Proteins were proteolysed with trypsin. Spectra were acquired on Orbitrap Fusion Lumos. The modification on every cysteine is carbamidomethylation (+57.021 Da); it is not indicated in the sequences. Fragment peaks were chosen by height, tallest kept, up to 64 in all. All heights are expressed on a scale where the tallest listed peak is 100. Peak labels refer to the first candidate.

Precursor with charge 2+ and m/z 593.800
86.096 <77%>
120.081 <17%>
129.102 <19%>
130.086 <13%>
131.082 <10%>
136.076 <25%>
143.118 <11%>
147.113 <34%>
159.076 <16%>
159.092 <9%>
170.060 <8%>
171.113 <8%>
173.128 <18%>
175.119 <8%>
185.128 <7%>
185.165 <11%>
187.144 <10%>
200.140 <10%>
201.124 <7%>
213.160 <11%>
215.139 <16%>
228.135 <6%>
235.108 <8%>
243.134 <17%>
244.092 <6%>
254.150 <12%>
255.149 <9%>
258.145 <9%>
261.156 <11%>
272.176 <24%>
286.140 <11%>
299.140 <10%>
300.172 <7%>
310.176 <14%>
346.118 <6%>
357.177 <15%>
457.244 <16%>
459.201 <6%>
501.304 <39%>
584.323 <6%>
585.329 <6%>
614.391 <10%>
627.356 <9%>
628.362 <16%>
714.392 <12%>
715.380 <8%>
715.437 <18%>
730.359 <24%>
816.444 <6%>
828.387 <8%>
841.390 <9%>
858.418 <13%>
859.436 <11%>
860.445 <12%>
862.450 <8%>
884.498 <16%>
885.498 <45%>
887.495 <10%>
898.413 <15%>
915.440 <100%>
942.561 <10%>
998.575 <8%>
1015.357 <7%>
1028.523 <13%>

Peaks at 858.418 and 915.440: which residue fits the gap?
It works out to 57.022, which fits glycine (G) (residue mass 57.021).

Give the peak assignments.
915.440 y7, 86.096 immonium L/I, 147.113 y1, 136.076 immonium Y, 730.359 b7, 129.102 y1-H2O, 173.128 internal-SI-CO, 120.081 immonium F, 159.076 b2, 457.244 b5, 898.413 y7-NH3, 310.176 y2, 1028.523 y8, 130.086 y1-NH3, 858.418 y6, 254.150 b3-H2O, 143.118 internal-IG-CO, 131.082 a2, 841.390 y6-NH3, 258.145 internal-SIG, 171.113 internal-IG, 201.124 internal-SI, 346.118 internal-GQC, 459.201 internal-IGQC

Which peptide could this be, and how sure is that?
ASIGQCLFYK (0.99)